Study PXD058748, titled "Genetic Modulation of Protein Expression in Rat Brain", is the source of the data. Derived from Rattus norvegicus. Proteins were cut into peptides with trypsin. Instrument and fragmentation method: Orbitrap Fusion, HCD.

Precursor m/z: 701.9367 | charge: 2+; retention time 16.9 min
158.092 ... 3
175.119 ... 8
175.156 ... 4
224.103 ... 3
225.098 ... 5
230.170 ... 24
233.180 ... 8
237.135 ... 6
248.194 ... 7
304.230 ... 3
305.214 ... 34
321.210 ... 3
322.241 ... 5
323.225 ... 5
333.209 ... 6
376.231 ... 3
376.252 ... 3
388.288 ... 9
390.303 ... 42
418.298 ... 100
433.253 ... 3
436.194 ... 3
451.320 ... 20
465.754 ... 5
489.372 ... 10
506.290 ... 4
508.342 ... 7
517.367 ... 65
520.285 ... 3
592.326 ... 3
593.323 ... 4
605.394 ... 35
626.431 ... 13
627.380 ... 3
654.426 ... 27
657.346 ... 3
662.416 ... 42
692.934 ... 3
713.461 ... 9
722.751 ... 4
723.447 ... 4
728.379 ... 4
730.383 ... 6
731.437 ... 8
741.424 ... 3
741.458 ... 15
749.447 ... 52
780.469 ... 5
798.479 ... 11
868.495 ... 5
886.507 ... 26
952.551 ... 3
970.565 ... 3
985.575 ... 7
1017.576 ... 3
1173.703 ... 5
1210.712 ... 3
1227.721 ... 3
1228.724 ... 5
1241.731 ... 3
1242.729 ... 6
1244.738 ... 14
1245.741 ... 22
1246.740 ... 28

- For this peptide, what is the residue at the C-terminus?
  Lysine, written K.

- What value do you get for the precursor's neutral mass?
  With 1.00728 as the proton mass, (m/z − 1.00728) × 2 = 1401.859 Da.

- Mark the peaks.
  451.32 (y1), 508.34 (y2), 605.39 (y3), 662.42 (y4), 749.45 (y5), 886.51 (y6), 985.58 (y7), 418.30 (b1), 517.37 (b2), 654.43 (b3), 741.46 (b4), 798.48 (b5), 952.55 (b7), 731.44 (y5-H2O), 868.50 (y6-H2O), 723.45 (b4-H2O), 780.47 (b5-H2O), 390.30 (a1), 489.37 (a2), 626.43 (a3), 713.46 (a4), 692.93 (p-H2O++), 225.10 (int. HS), 237.14 (int. VH), 305.21 (whole tag)

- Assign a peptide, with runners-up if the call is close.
  [+304.2071]-LVHSGPGK[+304.2071] - 99%

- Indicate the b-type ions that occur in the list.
  b1, b2, b3, b4, b5 and b7.

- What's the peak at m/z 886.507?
  For m/z 886.507, the assignment is y6: the last 6 residues (HSGPGK), charge 1+.

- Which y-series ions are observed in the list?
  y1, y2, y3, y4, y5, y6 and y7.

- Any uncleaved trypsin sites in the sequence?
  No.